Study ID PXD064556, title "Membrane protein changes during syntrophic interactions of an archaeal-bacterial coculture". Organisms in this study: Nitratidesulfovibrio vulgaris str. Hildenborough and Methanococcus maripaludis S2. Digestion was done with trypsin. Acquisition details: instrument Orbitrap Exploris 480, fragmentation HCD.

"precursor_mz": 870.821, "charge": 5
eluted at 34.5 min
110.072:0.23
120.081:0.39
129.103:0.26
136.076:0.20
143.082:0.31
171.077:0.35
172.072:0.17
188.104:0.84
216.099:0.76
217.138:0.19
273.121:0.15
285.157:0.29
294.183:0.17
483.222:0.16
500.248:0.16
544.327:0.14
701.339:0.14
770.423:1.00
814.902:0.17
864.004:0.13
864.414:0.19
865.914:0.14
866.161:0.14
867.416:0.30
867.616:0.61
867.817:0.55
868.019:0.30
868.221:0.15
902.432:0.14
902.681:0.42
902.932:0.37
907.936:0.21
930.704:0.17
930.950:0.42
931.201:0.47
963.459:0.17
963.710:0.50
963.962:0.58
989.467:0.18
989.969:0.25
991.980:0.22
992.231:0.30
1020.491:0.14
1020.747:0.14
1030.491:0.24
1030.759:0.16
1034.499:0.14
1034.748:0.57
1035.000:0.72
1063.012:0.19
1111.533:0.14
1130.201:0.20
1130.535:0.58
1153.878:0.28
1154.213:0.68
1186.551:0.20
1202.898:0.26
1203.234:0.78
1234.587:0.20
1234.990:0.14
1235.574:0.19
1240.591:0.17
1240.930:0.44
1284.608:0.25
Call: NTGNLMLFAGDQKIEHLNNDFYGENISKDDADPEHLFK, 90%
PTMs: none
Share of listed intensity explained: 57%
Taxon: Methanococcus maripaludis
Measured neutral mass: 4349.069 Da
Fragment matches:
110.072 Imm-H
120.081 Imm-F
129.103 y1-18
136.076 Imm-Y
188.104 a2
216.099 b2
273.121 b3
285.157 int GNL
294.183 y2
483.222 b5-17
500.248 b5
544.327 y4
701.339 y12^2
770.423 y6
814.902 y14^2
867.416 prec-17^5
867.616 prec-17^5 13C
867.817 prec-17^5 13C2
868.019 prec-17^5 13C3
907.936 y16^2
989.467 y17^2
989.969 y17^2 13C
1063.012 y18^2
1130.201 y29^3
1130.535 y29^3 13C
1153.878 y30^3
1154.213 y30^3 13C
1186.551 y10
1202.898 y31^3
1203.234 y31^3 13C
1240.591 y32^3
1240.930 y32^3 13C